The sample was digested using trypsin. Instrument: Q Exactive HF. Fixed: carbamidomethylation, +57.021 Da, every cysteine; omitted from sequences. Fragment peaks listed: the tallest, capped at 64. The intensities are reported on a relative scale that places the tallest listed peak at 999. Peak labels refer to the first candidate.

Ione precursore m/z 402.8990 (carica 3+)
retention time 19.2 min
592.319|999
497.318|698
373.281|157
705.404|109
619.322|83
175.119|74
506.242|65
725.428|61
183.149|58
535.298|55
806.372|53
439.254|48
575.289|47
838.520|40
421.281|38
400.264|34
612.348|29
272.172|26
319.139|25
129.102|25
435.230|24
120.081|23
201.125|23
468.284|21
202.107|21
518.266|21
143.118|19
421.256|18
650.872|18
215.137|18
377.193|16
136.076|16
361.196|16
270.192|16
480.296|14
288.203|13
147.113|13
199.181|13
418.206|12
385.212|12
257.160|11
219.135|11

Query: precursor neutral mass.
1205.675 Da, where the mass equals 3 times (m/z − 1.00728).

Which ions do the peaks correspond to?
- y1 +R, 175.119
- y3 +PK, 400.264
- y4 +P, 497.318
- y5 +D, 612.348
- y6 +I, 725.428
- y7 +L, 838.520
- y8 2+ +P, 468.284
- y4-NH3, 480.296
- int PLID, 439.254

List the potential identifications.
GDVPLIDPPKR
Certainty: confident, 99%

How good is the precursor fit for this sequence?
The error is -1.4 ppm, given a calculated m/z of 402.8996.

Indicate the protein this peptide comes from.
Carboxypeptidase (CHLRE_06g279400v5, A8J1Y2), residues 43 to 53.

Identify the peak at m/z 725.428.
That peak, m/z 725.428, is y6: the last 6 residues (IDPPKR), charge 1+.

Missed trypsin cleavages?
Yes, 1: after K10.